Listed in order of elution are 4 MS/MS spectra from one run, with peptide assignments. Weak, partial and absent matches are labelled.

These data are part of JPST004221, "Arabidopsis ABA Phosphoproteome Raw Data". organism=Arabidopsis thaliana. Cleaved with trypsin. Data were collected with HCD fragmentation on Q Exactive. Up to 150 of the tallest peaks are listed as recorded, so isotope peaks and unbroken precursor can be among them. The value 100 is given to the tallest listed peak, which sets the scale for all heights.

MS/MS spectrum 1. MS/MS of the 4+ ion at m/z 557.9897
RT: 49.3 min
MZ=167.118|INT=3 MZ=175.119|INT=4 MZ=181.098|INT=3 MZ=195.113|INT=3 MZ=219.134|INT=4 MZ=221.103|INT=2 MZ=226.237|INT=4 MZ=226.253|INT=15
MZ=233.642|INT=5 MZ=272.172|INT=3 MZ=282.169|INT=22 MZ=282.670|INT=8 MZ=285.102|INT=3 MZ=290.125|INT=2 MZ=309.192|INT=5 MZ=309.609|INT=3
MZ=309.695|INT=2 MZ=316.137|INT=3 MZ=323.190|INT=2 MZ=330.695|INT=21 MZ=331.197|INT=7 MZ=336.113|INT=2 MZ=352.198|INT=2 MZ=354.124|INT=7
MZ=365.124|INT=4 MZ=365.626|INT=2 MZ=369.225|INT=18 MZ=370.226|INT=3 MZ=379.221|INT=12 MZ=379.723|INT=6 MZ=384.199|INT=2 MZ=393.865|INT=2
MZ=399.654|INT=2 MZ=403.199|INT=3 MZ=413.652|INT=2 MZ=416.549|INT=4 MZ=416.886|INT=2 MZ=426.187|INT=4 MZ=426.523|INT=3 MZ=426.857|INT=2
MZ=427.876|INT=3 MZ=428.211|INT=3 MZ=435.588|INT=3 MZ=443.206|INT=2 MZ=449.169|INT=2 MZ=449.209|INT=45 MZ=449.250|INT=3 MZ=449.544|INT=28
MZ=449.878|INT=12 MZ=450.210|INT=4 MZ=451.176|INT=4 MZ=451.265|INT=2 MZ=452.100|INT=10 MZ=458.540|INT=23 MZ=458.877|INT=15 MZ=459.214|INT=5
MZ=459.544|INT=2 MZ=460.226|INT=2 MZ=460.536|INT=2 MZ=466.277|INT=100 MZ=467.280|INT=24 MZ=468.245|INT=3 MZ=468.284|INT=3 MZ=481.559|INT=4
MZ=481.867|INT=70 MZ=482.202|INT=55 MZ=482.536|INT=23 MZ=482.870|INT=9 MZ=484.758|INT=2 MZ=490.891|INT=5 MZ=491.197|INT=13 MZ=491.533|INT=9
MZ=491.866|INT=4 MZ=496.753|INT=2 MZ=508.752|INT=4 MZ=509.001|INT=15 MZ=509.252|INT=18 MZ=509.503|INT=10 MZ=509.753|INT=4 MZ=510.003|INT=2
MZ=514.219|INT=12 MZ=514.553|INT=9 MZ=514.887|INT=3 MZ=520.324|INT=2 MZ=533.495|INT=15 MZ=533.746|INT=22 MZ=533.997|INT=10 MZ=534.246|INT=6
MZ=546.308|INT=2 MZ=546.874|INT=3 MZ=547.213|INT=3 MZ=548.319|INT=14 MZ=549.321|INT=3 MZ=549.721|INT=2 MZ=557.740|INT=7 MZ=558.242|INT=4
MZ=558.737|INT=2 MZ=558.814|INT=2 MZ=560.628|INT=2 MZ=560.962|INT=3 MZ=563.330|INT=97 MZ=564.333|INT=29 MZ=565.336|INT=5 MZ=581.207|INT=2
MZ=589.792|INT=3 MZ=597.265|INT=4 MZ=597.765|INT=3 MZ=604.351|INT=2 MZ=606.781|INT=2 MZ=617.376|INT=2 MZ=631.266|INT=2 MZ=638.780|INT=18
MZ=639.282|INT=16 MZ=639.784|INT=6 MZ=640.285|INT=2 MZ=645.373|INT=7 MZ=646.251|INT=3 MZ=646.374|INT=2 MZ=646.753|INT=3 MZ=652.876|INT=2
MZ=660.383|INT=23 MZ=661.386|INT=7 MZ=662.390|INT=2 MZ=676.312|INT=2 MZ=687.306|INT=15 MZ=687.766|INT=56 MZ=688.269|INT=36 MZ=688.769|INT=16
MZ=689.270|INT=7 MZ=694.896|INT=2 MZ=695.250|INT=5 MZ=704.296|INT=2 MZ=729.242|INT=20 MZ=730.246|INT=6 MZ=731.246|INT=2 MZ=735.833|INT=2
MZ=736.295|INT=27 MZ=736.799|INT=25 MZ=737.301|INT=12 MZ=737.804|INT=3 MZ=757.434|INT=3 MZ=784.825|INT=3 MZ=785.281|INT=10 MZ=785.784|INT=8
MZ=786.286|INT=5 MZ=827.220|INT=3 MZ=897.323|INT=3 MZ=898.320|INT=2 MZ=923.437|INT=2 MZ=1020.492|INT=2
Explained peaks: no ion series assigned
Proposed sequence: no confident match

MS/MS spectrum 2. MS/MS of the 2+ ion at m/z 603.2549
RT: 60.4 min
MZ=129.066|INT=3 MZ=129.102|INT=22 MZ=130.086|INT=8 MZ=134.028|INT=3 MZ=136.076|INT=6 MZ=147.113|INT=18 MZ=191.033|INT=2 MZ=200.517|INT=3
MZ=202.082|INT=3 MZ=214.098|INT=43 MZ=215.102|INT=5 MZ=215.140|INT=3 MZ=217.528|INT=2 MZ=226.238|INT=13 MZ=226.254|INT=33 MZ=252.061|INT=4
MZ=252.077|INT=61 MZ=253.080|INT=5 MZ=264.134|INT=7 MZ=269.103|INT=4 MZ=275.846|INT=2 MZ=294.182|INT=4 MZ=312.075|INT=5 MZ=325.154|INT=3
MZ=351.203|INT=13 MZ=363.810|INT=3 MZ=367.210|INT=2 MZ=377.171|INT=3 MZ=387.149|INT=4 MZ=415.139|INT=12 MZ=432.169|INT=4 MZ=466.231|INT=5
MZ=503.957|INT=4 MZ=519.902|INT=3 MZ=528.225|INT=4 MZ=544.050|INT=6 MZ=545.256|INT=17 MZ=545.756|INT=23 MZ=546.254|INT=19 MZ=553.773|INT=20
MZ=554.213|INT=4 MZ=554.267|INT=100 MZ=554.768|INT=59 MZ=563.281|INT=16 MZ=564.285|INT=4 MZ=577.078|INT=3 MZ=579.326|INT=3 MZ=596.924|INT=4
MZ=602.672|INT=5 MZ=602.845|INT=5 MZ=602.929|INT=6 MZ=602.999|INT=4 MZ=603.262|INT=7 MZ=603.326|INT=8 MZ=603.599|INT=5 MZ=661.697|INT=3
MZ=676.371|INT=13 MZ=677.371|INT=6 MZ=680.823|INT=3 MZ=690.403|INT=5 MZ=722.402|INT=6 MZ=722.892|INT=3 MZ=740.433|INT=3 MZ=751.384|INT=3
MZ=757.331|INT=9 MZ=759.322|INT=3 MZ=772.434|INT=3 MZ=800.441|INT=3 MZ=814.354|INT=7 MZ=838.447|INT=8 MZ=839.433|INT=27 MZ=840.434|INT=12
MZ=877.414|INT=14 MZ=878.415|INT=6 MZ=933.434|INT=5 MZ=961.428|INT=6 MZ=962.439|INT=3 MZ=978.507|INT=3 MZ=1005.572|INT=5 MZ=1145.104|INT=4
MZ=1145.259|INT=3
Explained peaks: 147.113 [y1 +K], 294.182 [y2 +F], 554.267 [y4 +ME], 129.102 [y1-H2O], 130.086 [y1-NH3], 814.354 [b9-H3PO4], 961.428 [b10-H3PO4], 962.439 [b10-H3PO4 13C]
Proposed sequence: KGS(ph)GQGGMEFK [doubtful, 35%]; or another sequence or form [leaning, 65%]

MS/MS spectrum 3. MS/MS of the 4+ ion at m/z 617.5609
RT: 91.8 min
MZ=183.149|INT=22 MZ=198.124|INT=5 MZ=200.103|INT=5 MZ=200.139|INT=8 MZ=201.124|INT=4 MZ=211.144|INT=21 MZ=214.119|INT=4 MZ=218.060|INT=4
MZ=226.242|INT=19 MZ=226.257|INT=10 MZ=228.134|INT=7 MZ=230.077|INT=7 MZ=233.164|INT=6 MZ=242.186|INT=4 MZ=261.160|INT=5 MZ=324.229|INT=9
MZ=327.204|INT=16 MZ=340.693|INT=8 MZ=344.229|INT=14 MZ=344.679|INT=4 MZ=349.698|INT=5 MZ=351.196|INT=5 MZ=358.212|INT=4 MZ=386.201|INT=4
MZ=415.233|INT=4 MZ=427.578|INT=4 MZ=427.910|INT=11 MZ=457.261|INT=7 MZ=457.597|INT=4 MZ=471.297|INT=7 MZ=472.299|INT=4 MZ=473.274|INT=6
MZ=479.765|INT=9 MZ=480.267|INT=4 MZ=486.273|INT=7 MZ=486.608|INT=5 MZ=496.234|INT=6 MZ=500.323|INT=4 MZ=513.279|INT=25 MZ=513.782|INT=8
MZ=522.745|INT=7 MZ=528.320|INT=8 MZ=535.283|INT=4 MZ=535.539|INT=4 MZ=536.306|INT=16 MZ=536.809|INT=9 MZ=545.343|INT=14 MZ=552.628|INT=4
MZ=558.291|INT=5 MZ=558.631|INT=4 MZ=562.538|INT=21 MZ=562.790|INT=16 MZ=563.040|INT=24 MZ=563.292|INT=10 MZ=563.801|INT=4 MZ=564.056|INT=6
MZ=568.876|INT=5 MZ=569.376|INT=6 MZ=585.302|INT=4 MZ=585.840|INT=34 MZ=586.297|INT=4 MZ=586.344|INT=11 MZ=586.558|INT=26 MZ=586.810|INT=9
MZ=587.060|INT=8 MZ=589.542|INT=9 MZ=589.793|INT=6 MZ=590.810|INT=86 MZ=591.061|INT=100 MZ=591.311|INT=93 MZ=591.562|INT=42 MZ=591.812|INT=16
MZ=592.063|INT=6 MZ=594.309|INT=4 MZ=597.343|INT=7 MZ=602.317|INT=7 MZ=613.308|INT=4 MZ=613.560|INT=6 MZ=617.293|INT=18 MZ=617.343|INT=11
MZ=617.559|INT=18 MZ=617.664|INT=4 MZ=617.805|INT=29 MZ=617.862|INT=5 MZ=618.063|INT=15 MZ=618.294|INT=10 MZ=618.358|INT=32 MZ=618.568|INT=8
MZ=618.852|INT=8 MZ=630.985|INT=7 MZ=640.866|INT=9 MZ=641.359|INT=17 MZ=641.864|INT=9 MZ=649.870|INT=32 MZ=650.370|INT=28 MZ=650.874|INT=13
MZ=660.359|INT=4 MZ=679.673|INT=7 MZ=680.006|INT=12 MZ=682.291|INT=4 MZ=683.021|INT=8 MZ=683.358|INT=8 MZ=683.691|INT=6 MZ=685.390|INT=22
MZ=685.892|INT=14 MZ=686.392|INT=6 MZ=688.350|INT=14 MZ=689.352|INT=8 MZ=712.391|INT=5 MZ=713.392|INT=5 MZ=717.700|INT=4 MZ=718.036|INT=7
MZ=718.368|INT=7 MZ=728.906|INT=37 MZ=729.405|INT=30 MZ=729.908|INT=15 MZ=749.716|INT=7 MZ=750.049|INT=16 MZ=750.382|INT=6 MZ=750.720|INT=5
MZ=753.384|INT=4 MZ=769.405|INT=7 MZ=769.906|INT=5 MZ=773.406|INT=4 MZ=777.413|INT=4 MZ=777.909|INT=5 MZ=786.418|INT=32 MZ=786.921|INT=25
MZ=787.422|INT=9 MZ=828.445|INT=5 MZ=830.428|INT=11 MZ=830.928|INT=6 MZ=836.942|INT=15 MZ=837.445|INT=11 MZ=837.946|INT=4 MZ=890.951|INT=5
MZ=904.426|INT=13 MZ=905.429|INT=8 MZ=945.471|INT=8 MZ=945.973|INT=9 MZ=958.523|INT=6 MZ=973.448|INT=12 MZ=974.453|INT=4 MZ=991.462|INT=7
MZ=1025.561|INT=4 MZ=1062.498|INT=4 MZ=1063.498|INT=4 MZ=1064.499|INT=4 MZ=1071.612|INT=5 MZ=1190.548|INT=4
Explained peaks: no ion series assigned
Proposed sequence: no peptide assigned

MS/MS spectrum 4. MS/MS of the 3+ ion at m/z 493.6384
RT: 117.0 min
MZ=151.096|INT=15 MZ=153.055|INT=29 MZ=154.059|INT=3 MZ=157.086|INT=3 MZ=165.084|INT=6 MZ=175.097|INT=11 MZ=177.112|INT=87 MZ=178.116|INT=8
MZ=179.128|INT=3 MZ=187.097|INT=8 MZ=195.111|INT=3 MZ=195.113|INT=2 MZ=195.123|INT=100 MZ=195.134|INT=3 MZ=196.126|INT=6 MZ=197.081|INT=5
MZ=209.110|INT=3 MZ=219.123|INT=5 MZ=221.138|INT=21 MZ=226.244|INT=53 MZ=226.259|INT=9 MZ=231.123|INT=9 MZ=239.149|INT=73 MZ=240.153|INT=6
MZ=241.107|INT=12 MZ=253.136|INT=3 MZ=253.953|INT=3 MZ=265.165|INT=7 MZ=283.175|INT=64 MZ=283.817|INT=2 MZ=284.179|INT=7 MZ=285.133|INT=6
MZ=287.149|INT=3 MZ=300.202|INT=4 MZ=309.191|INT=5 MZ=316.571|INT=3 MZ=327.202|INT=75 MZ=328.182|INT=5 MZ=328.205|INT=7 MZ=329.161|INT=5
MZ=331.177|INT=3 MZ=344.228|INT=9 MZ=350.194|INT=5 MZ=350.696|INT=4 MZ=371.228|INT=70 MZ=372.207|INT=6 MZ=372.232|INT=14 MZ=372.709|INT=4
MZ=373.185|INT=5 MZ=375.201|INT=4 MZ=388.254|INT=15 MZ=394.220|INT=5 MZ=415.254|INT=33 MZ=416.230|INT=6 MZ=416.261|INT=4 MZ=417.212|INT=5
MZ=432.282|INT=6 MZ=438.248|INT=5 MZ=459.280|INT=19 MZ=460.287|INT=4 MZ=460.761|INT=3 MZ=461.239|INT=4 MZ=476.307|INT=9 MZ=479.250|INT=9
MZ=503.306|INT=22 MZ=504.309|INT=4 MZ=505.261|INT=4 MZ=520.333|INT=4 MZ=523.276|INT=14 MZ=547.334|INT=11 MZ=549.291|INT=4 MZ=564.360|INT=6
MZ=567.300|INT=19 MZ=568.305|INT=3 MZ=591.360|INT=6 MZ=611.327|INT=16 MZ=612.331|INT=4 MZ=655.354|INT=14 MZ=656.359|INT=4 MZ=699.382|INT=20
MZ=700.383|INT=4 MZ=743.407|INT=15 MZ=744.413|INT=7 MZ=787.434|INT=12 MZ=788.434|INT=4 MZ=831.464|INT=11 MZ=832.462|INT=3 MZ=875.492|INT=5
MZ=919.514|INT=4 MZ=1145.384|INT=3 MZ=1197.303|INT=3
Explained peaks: no ion series assigned
Proposed sequence: no confident match